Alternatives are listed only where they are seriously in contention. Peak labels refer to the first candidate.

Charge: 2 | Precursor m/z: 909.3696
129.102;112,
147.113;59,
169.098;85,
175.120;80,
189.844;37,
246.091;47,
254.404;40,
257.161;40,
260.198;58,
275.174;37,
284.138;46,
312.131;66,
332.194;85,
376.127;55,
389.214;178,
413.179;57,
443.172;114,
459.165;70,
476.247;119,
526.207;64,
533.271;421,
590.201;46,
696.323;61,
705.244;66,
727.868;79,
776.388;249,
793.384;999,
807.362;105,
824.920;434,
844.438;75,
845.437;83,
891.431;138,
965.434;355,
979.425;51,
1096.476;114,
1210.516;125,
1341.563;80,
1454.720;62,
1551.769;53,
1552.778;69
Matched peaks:
147.113  y1
275.174  y2
332.194  y3
389.214  y4
476.247  y5
533.271  y6
696.323  y7
793.384  y8
965.434  y10
1096.476  y11
1210.516  y12
1341.563  y13
376.127  b5
129.102  y1-H2O
257.161  y2-H2O
312.131  b5-CH4SO
413.179  b6-CH4SO
459.165  b6-H2O
590.201  b7-H2O
705.244  b8-NH3
246.091  int MN
Likeliest peptide: M(+15.99)GGGGTMNMGDPYGSGGQK - 0.80; alternatively MGGGGTM(+15.99)NMGDPYGSGGQK - 0.15
Source protein: Splicing factor, proline- and glutamine-rich (Sfpq, Q8VIJ6)
Location: 604-622
Taxon: Mus musculus

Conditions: Organism(s): Mus musculus. Digestion protease: trypsin. Setup: Q Exactive Plus, HCD.